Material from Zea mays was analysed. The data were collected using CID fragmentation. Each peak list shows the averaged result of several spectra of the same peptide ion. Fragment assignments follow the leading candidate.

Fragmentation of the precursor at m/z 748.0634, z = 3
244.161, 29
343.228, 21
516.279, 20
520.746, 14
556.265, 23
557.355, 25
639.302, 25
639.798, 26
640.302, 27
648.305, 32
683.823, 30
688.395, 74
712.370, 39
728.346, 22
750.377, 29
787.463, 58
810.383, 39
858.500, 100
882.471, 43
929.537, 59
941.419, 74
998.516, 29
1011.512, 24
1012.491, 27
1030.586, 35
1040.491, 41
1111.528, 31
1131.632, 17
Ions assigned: y_8 at 858.500, y_6 at 688.395, b_9 at 941.419, y_9 at 929.537, y_7 at 787.463, b_10 at 1040.491, b_8 at 810.383, y_10 at 1030.586, b_13-H2O 2+ at 648.305, b_11 at 1111.528, b_14-H2O 2+ at 683.823, y_2 at 244.161, a_10 at 1012.491, y_5 at 557.355, b_11 2+ at 556.265, b_15 2+ at 728.346, y_3 at 343.228, y_11 at 1131.632, b_10 2+ at 520.746
Proposed peptides:
  GVMITHGNMVATTAAVMTIVPK (confidence 99%)
Molecular formula: C97H168N26O28S3; Calculated mass: 2241.1684 Da; Backbone bonds with an ion: 12 of 21